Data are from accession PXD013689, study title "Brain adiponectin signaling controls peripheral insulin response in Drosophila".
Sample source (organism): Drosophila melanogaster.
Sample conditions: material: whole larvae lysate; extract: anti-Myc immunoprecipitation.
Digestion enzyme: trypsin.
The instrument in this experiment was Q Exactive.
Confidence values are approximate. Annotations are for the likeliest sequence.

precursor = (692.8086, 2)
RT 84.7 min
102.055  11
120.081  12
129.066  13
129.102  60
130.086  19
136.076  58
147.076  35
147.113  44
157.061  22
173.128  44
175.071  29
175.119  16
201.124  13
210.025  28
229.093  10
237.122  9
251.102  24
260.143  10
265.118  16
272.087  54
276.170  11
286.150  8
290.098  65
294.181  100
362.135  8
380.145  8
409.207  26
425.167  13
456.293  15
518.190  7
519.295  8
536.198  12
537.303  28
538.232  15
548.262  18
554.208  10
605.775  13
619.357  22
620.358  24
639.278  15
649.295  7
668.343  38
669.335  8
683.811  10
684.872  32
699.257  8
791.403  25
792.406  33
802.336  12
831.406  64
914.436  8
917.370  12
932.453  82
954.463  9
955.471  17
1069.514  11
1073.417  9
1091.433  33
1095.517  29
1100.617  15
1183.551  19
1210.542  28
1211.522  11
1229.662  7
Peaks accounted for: 147.11: y1 +K | 294.18: y2 +F | 409.21: y3 +D | 537.30: y4 +K | 668.34: y5 +M | 831.41: y6 +Y | 932.45: y7 +T | 1095.52: y8 +Y | 548.26: y8++ | 1210.54: y9 +D | 605.78: y9++ | 649.30: y10++ +S | 175.07: b2 +SS | 290.10: b3 +D | 554.21: b5 +YT | 1091.43: b9 | 129.10: y1-H2O | 130.09: y1-NH3 | 276.17: y2-H2O | 519.30: y4-H2O | 914.44: y7-H2O | 157.06: b2-H2O | 272.09: b3-H2O | 536.20: b5-H2O | 699.26: b6-H2O | 1073.42: b9-H2O | 147.08: a2 | 237.12: int(YT-CO) | 260.14: int(MK) | 265.12: int(YT) | 362.14: int(DYT-H2O) | 380.15: int(DYT) | 538.23: int(YMKD) | 120.08: imm. F | 136.08: imm. Y
Peptide: SSDYTYMKDFK [0.99]
Modifications: none | Elemental formula: C62H89N13O21S | Calculated monoisotopic mass: 1383.6017 Da | Error: +0.7 ppm | Explained intensity: 67% | Bond coverage: 10 of 10 | Organism: Drosophila melanogaster | Neutral mass: 1383.603 Da | Order taken from the database: none